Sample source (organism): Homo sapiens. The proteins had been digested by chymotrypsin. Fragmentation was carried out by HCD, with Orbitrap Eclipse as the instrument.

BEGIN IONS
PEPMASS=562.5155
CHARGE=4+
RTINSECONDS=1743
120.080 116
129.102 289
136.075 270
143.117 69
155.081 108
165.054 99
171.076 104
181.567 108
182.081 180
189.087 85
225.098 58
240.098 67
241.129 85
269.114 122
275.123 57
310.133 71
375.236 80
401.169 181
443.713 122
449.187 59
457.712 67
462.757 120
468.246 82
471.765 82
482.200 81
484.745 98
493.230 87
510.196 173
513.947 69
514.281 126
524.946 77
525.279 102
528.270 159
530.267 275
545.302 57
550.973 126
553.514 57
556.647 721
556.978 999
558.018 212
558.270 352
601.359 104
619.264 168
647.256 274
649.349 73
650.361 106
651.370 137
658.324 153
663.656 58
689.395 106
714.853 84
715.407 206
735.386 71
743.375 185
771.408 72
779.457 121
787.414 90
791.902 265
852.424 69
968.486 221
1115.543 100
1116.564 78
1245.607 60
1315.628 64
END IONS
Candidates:
#1 ESSSHHPGIAEFPSRGKSSSY	90%
Modifications: none
Precursor error: -1.0 ppm
Matched intensity: 39%
Protein match: Fibrinogen alpha chain (FGA, P02671)
Position in protein: 559-579
Species: Homo sapiens
Precursor neutral mass: 2246.033 Da
Residues the ladder does not order: E1-H6, A10-E11, P13-S19
Ions assigned:
- immonium F, 120.080
- immonium Y, 136.075
- y1, 182.081
- a2, 189.087
- y2, 269.114
- b8-H2O²⁺, 401.169
- internal-SSHH, 449.187
- b9-H2O²⁺, 457.712
- internal-PGIAE, 468.246
- y9²⁺, 484.745
- b10-H2O²⁺, 493.230
- b5-H2O, 510.196
- y15³⁺, 528.270
- parent-H2O⁴⁺, 558.018
- y10²⁺, 558.270
- b6-H2O, 647.256
- y12²⁺, 658.324
- y13²⁺, 714.853
- y14²⁺, 743.375
- y15²⁺, 791.902
- y9, 968.486
- y10, 1115.543
- y12, 1315.628